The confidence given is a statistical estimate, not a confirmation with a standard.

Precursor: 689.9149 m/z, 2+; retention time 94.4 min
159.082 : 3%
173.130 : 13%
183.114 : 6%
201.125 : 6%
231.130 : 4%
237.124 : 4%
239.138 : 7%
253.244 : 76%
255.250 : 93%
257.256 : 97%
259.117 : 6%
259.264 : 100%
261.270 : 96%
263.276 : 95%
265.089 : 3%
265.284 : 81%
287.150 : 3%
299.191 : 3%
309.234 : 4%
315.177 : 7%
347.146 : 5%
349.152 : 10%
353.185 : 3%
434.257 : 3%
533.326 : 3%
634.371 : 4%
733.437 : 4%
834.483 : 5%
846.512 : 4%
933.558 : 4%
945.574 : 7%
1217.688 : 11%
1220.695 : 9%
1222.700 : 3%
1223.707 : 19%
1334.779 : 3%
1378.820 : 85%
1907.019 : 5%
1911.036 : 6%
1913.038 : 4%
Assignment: [TMTpro]-EVTVTVLASR - 90%
Modified residues: a TMTpro tag on the N-terminus; Formula: C54[13C]7H108N14[15N]2O19; Monoisotopic mass: 1377.8152 Da; Precursor error: +0.0 ppm; Share of listed intensity explained: 14%; Bonds covered: 6 of 9; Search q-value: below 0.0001; Protein: Intercellular adhesion molecule 1 (ICAM1, Q9ERF7)
Peak assignments: 1378.820 is precursor, 945.574 is y9, 315.177 is y3-H2O, 834.483 is b5, 634.371 is b3, 933.558 is b6, 733.437 is b4, 846.512 is y8, 434.257 is b1, 533.326 is b2

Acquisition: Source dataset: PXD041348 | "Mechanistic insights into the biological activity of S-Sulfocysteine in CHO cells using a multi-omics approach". Source organism: Cricetulus griseus. Recorded for this sample: run type: fraction series; strain: CHO-K1 GS; material: cells; extract: tryptic peptides, high pH reversed-phase fraction; fraction: fraction 3. The proteins underwent trypsin digestion. Instrument = timsTOF Pro.